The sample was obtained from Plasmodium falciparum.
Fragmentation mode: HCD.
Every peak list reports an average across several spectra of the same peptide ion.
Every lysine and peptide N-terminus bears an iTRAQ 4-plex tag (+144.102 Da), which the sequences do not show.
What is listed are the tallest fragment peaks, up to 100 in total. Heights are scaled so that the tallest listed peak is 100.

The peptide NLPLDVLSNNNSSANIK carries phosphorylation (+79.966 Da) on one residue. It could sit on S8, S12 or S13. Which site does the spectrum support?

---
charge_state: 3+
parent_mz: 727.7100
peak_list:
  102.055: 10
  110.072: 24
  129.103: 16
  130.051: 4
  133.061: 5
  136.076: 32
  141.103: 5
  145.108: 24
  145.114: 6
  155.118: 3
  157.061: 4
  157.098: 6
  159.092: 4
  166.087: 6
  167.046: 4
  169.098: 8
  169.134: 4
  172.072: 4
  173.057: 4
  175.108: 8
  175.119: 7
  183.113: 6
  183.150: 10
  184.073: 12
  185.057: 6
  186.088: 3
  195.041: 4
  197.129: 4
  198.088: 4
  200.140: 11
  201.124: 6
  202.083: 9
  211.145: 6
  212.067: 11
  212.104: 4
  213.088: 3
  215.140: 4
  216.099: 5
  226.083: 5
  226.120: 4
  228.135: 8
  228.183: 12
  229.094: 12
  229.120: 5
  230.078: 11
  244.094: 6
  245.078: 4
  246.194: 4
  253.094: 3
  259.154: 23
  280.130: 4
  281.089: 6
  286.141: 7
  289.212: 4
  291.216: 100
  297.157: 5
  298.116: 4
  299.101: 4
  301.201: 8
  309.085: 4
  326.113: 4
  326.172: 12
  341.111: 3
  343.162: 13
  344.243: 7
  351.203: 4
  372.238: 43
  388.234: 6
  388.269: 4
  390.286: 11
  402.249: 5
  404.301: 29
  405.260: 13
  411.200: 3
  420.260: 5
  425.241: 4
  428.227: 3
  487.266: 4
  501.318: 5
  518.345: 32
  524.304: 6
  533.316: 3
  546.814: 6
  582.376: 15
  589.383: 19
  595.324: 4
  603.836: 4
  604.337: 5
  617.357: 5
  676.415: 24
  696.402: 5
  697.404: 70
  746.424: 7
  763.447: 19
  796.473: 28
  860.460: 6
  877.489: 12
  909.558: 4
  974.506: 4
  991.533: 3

Localized to S8: NLPLDVLS(ph)NNNSSANIK. Supporting ion data: y6 at 763.447, y7 at 877.489 and y8 at 991.533. Fit: S8, not S12. Agreement with y5 at 676.415, y6 at 763.447 and y7 at 877.489 is found for S8 but not for S13.

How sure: secure
Ions assigned:
m/z 145.108: whole tag
m/z 183.150: internal LP-CO
m/z 184.073: internal NS-H2O
m/z 186.088: internal AN
m/z 200.140: internal NI-CO
m/z 201.124: internal LD-CO
m/z 202.083: internal NS
m/z 211.145: internal LP
m/z 228.135: internal NI
m/z 229.094: internal NN
m/z 229.120: internal LD
m/z 253.094: internal LS(ph)-CO
m/z 259.154: b1
m/z 281.089: internal LS(ph)
m/z 291.216: y1
m/z 326.172: internal PLD
m/z 344.243: a2
m/z 372.238: b2
m/z 404.301: y2
m/z 425.241: internal PLDV
m/z 487.266: y8-H2O²⁺
m/z 501.318: y3-NH3
m/z 518.345: y3
m/z 582.376: b4
m/z 589.383: y4
m/z 676.415: y5
m/z 697.404: b5
m/z 746.424: y6-NH3
m/z 763.447: y6
m/z 796.473: b6
m/z 860.460: y7-NH3
m/z 877.489: y7
m/z 909.558: b7
m/z 974.506: y8-NH3
m/z 991.533: y8